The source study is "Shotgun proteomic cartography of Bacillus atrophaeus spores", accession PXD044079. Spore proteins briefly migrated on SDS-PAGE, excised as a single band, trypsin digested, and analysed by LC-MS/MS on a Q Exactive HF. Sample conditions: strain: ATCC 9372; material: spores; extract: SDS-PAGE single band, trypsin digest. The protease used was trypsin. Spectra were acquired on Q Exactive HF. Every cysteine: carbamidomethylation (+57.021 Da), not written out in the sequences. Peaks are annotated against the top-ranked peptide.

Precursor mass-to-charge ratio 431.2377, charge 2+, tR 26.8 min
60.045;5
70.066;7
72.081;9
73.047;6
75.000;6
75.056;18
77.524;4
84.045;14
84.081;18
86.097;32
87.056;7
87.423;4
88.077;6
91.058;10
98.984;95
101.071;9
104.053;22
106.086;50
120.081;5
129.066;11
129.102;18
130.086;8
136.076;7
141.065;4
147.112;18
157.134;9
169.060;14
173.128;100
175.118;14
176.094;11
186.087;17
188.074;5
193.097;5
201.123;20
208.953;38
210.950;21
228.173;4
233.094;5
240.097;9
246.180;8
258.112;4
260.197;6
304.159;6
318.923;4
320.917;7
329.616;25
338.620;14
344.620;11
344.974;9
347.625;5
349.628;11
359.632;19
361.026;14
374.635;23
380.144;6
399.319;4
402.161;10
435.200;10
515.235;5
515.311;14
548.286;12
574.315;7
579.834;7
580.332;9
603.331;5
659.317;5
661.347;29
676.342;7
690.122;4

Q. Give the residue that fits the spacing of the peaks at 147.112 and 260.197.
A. With a residue mass of 113.084, leucine or isoleucine (L/I) matches the gap of 113.085.

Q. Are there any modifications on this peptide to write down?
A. No, none to report.

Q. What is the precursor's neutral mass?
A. A neutral mass of 860.461 Da follows from (m/z − 1.00728) × 2.

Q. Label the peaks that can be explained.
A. 147.11 is y1+, 260.20 is y2+, 574.32 is y5+, 661.35 is y6+, 201.12 is b2+, 129.10 is y1-H2O+, 130.09 is y1-NH3+, 60.05 is a1+, 173.13 is a2+, 402.16 is SGQE internal, 84.05 is immonium E-H2O, 84.08 is immonium K-NH3, 86.10 is immonium L/I, 101.07 is immonium Q

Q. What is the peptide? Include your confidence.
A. SLSGQEIK
Probability: 0.95
Close rivals: -

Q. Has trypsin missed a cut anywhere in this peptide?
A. None.

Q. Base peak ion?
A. The ion observed at m/z 173.128 is a2+. It represents the first 2 residues (SL), charge 1+, minus CO.

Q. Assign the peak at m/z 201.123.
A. The peak at m/z 201.123 is assigned to b2+, which represents the first 2 residues (SL), charge 1+.

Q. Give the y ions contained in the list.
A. y1, y2, y5 and y6.